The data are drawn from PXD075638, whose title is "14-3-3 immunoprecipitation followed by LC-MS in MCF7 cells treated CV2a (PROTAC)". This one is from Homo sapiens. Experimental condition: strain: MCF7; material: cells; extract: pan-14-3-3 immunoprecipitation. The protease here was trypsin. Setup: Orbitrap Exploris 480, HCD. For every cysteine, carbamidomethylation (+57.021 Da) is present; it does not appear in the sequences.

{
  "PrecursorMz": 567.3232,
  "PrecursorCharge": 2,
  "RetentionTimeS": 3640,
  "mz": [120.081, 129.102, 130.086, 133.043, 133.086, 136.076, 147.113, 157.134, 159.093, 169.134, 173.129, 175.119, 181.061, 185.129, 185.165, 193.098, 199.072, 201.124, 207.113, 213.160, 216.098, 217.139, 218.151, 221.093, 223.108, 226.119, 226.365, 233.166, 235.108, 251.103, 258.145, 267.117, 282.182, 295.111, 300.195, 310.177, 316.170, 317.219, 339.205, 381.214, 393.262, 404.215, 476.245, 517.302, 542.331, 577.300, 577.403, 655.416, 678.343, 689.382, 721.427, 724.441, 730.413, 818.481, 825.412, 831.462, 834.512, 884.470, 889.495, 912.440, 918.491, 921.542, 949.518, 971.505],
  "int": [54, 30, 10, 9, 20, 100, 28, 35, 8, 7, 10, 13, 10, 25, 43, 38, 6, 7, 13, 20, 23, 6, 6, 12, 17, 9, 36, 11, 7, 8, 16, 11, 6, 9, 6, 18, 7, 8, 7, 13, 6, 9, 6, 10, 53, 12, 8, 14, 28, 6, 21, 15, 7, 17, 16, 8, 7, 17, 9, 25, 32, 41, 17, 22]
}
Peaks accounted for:
147.113,y1
317.219,y3
542.331,y5
655.416,y6
818.481,y7
949.518,y8
185.129,b2
316.170,b3
129.102,y1-H2O
130.086,y1-NH3
300.195,y3-NH3
157.134,a2
339.205,int(IPQ)
136.076,immonium Y
Assignment: ALMYIPQLGK (secure, 99%)
Modified residues: none | Calculated monoisotopic mass: 1132.6315 Da | Explained intensity: 32% | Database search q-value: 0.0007 | Source protein: Probable E3 ubiquitin-protein ligase HECTD4 (HECTD4, Q9Y4D8) | Observed mass: 1132.632 Da | Residues whose order the peaks leave open: A1-L2, P6-Q7, L8-G9